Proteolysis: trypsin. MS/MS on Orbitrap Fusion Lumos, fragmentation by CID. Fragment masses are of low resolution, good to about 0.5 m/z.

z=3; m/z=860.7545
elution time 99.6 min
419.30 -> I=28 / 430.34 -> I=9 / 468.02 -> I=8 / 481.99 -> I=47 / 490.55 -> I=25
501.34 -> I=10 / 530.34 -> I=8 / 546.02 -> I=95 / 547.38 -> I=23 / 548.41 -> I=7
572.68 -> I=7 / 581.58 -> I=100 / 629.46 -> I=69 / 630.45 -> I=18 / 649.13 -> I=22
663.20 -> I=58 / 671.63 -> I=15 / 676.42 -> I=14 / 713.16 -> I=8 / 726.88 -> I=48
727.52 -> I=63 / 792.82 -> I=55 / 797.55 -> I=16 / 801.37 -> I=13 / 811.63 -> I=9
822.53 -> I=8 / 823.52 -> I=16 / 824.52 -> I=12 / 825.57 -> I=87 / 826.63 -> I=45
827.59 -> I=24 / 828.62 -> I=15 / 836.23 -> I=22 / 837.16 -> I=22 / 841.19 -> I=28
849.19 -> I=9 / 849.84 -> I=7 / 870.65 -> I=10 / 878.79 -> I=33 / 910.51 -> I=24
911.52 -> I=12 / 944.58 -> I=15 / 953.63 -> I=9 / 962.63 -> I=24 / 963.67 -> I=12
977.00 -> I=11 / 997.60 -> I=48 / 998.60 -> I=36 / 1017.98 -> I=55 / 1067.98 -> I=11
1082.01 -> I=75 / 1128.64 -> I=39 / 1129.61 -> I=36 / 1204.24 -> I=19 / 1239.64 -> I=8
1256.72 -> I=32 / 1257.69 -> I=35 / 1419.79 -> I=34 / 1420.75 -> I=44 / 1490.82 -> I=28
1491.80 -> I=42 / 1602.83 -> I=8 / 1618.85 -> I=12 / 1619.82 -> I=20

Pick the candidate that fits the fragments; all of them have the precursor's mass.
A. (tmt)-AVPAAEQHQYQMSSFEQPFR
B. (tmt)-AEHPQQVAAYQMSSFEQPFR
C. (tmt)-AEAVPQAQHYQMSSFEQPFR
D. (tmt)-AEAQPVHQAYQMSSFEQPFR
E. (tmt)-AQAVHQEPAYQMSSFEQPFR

Option D: (tmt)-AEAQPVHQAYQMSSFEQPFR.

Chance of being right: 99%
Peak labels: 419.30 y3, 547.38 y4, 676.42 y5, 823.52 y6, 910.51 y7, 997.60 y8, 1128.64 y9, 1256.72 y10, 1419.79 y11, 1490.82 y12, 1618.85 y13, 878.79 y14^2, 430.34 b2, 501.34 b3, 629.46 b4, 825.57 b6, 962.63 b7, 481.99 b7^2, 546.02 b8^2, 581.58 b9^2, 663.20 b10^2, 726.88 b11^2, 792.82 b12^2, 836.23 b13^2, 1017.98 b16^2, 530.34 y4-17, 1239.64 y10-17, 870.65 b14-18^2, 797.55 a6, 548.41 y4 13C, 630.45 b4 13C, 826.63 b6 13C, 911.52 y7 13C, 963.67 b7 13C, 998.60 y8 13C